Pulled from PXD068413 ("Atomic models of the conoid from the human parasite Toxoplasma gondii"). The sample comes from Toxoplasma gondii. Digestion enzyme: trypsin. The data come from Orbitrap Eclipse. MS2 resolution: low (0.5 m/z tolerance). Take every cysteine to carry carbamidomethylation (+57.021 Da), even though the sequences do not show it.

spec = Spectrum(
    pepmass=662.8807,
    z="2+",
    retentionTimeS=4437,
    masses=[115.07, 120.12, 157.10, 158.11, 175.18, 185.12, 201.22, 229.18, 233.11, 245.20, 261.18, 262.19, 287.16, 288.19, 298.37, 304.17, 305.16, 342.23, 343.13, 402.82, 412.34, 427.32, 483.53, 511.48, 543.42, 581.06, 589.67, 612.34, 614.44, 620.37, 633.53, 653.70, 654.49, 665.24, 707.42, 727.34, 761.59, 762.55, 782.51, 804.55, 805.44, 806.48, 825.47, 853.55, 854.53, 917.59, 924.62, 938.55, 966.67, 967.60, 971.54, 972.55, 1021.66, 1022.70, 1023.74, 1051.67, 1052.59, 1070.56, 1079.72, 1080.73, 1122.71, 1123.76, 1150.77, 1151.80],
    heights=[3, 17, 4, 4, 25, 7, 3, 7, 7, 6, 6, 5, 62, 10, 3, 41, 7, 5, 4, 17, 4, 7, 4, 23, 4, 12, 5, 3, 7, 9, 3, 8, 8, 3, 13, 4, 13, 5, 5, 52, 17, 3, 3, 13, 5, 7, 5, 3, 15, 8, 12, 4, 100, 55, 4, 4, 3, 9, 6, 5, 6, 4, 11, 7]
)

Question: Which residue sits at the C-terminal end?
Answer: Arginine, i.e. R.

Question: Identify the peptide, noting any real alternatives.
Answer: FRPYFAALLAR
Confidence: 99%
Other contenders: n/a

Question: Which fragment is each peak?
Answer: 158.11 y1-NH3 | 175.18 y1 | 229.18 y2-NH3 | 287.16 b2-NH3 | 304.17 b2 | 342.23 y3-NH3 | 511.48 y9^2 | 543.42 y5 | 614.44 y6 | 761.59 y7 | 762.55 y7 13C | 782.51 b6 | 853.55 b7 | 854.53 b7 13C | 924.62 y8 | 966.67 b8 | 967.60 b8 13C | 1021.66 y9 | 1022.70 y9 13C | 1051.67 a9 | 1079.72 b9 | 1080.73 b9 13C | 1122.71 a10 | 1150.77 b10 | 1151.80 b10 13C

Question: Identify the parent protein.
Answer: Uncharacterized protein (TGME49_266630, A0A125YLZ6), residues 473 to 483.